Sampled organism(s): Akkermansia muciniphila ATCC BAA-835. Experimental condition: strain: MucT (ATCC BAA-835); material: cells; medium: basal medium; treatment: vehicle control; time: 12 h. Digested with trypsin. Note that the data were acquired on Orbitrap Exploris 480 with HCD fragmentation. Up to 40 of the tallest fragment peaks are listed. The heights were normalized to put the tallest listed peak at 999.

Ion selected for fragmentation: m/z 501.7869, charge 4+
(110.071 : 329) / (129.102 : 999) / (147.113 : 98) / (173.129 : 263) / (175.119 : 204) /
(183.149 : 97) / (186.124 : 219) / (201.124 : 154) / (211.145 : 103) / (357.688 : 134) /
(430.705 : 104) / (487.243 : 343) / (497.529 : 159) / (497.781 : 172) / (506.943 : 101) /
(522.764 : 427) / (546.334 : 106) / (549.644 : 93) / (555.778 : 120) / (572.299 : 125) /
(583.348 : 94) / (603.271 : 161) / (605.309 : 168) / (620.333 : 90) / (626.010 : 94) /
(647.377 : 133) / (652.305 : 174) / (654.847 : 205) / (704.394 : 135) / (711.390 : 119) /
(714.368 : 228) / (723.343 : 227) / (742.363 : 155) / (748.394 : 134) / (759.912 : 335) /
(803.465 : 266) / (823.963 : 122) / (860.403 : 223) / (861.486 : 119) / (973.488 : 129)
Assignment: KATGKPLVVHLHASQFDR
Confidence: 99%
Not ruled out: nothing close
Molecular formula: C90H146N28O24; Monoisotopic mass: 2003.1065 Da; Bonds covered: 12 of 17; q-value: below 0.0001; Organism: Akkermansia muciniphila
Ions assigned:
mz,ion
487.243,y8++
759.912,y13++
110.071,H immonium
723.343,y6
860.403,y7
186.124,internal GK
654.847,y11++
175.119,y1
652.305,y5
497.781,p-NH3++++ isotope
605.309,y10++
497.529,p-NH3++++
973.488,y8
823.963,y14++
555.778,y9++
711.390,y12++
430.705,y7++
211.145,internal PL
506.943,y13+++
183.149,internal PL-CO
626.010,y17+++
549.644,y14+++